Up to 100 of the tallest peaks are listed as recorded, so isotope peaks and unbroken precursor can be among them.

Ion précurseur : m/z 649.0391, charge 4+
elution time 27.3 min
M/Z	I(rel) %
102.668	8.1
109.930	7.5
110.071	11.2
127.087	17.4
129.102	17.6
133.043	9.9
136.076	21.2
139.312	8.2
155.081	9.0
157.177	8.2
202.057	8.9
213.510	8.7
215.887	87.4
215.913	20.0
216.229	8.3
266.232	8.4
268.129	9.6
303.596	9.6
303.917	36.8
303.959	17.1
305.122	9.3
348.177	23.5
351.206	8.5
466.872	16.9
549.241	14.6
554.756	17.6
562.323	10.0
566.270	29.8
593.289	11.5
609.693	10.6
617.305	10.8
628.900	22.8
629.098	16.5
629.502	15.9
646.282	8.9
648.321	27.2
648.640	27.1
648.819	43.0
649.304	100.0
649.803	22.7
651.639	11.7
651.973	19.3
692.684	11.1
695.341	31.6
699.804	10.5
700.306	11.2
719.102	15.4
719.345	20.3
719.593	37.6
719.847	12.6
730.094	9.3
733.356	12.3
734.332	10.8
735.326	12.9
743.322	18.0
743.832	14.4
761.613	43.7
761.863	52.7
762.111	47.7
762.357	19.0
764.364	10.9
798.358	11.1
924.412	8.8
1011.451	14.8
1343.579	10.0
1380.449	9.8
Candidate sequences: {"HGPSSSHIHNTGADSPSC(+57.02)SN(+0.98)GVASTK": "55%", "none of these": "45%"}
Measured neutral mass: 2592.127 Da
Peak labels:
ion	m/z
b15(2+)	743.322
y1-H2O	129.102
y11(2+)	554.756
b14(3+)	466.872
y10	1011.451
b14(2+) M+1	700.306
immonium H	110.071
y8	764.364
b15-H2O(2+)	734.332
b14(2+)	699.804
y6	562.323
immonium C(cam)	133.043
y9	924.412

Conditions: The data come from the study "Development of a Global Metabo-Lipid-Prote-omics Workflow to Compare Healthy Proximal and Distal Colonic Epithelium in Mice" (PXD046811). The origin of the sample is Mus musculus. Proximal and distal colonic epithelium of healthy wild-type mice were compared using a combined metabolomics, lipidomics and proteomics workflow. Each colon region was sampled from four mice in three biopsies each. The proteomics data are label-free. Recorded for this sample: genotype: wild type; health: healthy. Proteolysis: trypsin. Instrument = Q Exactive HF-X; fragmentation = HCD.